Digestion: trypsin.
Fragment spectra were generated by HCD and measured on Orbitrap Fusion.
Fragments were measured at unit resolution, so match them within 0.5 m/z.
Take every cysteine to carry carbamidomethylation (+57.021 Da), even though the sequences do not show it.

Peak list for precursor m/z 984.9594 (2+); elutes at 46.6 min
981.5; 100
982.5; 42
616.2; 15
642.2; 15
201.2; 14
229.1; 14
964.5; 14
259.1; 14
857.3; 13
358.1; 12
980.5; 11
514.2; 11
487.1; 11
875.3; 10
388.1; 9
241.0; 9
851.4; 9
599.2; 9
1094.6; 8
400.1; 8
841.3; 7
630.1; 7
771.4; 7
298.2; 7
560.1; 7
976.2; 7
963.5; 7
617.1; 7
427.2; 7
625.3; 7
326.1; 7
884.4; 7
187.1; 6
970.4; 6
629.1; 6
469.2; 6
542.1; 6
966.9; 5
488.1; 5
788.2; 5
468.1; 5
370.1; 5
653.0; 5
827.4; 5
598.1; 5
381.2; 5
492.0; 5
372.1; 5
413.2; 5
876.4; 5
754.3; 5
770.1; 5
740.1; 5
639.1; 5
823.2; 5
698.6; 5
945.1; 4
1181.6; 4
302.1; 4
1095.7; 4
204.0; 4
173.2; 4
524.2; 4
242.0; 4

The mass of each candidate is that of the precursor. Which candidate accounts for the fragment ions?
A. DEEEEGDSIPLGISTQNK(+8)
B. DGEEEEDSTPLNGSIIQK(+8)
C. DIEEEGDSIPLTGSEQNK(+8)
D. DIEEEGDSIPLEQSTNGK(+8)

Option D: DIEEEGDSIPLEQSTNGK(+8). Matching b and y ions: 1 for A, 5 for B, 11 for C and 15 for D.

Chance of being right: 0.99
Fragment matches:
201.2 a2
229.1 b2
326.1 y3
358.1 b3
427.2 y4
469.2 b4-H2O
487.1 b4
514.2 y5
598.1 b5-H2O
599.2 b5-NH3
616.2 b5
617.1 b5 isotope
625.3 y6-NH3
642.2 y6
754.3 y7-NH3
771.4 y7
788.2 b7
857.3 b8-H2O
875.3 b8
876.4 b8 isotope
884.4 y8
963.5 y9-H2O
964.5 y9-NH3
970.4 b9-H2O
981.5 y9
982.5 y9 isotope
1094.6 y10
1095.7 y10 isotope
1181.6 y11